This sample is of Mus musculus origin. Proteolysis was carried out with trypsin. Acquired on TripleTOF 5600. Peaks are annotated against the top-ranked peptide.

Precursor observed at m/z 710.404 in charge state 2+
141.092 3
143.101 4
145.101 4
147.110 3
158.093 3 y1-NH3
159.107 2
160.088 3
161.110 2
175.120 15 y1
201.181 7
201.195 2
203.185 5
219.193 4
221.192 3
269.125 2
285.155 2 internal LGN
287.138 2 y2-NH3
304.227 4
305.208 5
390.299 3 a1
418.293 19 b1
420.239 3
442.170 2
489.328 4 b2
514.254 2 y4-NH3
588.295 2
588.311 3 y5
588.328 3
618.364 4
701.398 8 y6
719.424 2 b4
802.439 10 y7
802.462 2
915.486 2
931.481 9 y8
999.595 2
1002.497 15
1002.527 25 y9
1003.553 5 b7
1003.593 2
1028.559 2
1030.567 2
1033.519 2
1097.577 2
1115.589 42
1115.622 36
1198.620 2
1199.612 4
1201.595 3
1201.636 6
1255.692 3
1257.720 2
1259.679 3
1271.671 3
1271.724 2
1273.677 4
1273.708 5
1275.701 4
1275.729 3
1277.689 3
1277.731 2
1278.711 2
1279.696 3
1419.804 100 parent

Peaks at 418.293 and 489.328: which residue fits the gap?
The two peaks differ by 71.035; this matches alanine (A), residue mass 71.037.

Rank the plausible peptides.
1. [+304.2054]-IAETLGNIER (prob. 99%)

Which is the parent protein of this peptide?
Cdc42-interacting protein 4 (Trip10, Q8CJ53), residues 447 to 456.

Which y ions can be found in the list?
y1, y5, y6, y7, y8 and y9.